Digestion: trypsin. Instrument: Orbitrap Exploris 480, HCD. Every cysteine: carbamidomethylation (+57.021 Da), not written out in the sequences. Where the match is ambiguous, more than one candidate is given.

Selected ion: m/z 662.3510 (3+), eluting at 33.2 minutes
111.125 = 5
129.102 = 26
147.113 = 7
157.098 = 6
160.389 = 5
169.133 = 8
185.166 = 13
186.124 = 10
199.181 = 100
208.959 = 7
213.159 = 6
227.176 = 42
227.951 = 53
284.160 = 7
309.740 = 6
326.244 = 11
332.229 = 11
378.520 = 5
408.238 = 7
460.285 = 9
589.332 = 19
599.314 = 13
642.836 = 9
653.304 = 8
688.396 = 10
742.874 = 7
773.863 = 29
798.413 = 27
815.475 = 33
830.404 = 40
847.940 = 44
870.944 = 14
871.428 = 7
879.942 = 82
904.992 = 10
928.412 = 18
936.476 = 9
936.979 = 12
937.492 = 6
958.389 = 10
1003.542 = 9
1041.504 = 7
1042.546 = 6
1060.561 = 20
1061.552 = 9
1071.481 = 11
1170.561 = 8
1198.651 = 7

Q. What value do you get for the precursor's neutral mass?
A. In daltons, 1984.031, from (m/z − 1.00728) × 3.

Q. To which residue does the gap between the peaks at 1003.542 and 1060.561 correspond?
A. Here the gap is 57.019, a match for glycine (G) with its residue mass of 57.021.

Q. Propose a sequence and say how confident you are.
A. IIVLM[+15.9949]DSHGSDLVEQGKK 99%

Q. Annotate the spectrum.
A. 129.102 = y1-H2O, 147.113 = y1, 185.166 = internal IV-CO, 186.124 = internal GK, 199.181 = a2, 213.159 = internal IV, 227.176 = b2, 326.244 = b3, 332.229 = y3, 460.285 = y4, 589.332 = y5, 599.314 = y11 2+, 642.836 = y12 2+, 688.396 = y6, 773.863 = y14 2+, 830.404 = y15 2+, 847.940 = y16-CH4SO 2+, 871.428 = y16-NH3 2+, 879.942 = y16 2+, 936.476 = y17 2+, 936.979 = y17 2+ M+1, 1003.542 = y9, 1042.546 = y10-H2O, 1060.561 = y10